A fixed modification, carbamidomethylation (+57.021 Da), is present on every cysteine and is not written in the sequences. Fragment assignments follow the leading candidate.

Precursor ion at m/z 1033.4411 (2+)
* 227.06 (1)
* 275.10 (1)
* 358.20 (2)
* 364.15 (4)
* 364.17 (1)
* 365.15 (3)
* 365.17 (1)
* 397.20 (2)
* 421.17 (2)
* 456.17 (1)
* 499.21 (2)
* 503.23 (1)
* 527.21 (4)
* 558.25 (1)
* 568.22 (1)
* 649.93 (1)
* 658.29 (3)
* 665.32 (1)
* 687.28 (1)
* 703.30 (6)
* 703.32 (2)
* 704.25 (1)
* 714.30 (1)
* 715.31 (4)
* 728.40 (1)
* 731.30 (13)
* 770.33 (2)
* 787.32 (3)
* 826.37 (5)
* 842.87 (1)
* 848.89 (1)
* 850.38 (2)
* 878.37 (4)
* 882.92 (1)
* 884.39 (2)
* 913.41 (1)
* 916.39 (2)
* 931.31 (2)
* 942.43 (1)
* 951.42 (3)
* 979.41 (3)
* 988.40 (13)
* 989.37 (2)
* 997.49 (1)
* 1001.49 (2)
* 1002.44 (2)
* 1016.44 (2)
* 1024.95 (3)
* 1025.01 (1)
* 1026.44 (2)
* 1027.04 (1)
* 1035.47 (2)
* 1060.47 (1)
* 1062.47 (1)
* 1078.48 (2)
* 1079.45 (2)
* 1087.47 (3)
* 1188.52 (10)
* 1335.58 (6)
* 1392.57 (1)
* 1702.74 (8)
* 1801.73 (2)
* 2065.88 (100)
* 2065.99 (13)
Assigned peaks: [(397.20, "y3"), (658.29, "y5"), (787.32, "y6"), (988.40, "y8"), (1087.47, "y9"), (1188.52, "y10"), (1335.58, "y11"), (770.33, "y13 2+"), (1702.74, "y14"), (916.39, "y15 2+"), (364.15, "b3"), (527.21, "b4"), (731.30, "b6"), (878.37, "b7"), (979.41, "b8"), (1078.48, "b9"), (842.87, "y14-H2O 2+"), (884.39, "y15-CH4SO 2+"), (1060.47, "b9-H2O"), (499.21, "a4"), (703.30, "a6"), (850.38, "a7"), (951.42, "a8"), (2065.88, "precursor"), (421.17, "internal AEYG")]
Ranked matches:
- YAEYGFFTVSNEM[+15.9949]NSYK, probability 0.99
Elemental formula: C94H128N20O31S; Share of listed intensity explained: 73%; Cleavages seen: 10 of 16; Stretches of unproven order: Y1-A2, G5-F6, S10-N11, M13-N14, S15-K17

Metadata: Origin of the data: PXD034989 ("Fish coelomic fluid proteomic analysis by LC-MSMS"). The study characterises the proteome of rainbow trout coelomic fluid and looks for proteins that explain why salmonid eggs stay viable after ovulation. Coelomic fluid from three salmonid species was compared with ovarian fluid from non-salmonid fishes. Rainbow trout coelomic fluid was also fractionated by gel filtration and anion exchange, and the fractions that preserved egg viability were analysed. The peptides result from digestion with trypsin. MS/MS acquired on timsTOF Pro.